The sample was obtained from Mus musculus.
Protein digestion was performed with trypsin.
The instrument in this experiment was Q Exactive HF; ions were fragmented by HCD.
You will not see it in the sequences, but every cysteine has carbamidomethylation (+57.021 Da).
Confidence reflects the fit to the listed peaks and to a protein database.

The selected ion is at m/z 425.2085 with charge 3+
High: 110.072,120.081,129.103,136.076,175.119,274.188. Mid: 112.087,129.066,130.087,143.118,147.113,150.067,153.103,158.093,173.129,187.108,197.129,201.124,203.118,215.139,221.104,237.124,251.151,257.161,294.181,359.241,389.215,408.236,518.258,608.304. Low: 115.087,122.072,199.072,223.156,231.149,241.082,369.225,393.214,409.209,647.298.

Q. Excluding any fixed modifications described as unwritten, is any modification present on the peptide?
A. No.

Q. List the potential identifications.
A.
* KTYFSEEDVR (99%)

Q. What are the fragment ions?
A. immonium R-17 at 112.087, immonium F at 120.081, immonium Y at 136.076, y1-17 at 158.093, y1 at 175.119, y2-17 at 257.161, y2 at 274.188, y3 at 389.215, b3 at 393.214, y4 at 518.258, y5 at 647.298

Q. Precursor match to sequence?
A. Computed m/z 425.2068, giving +4.0 ppm error.

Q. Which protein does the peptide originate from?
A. NLR family member X1 (Nlrx1, Q3TL44), residues 441 to 450.

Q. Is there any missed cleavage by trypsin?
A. Total missed: 1 (after K1).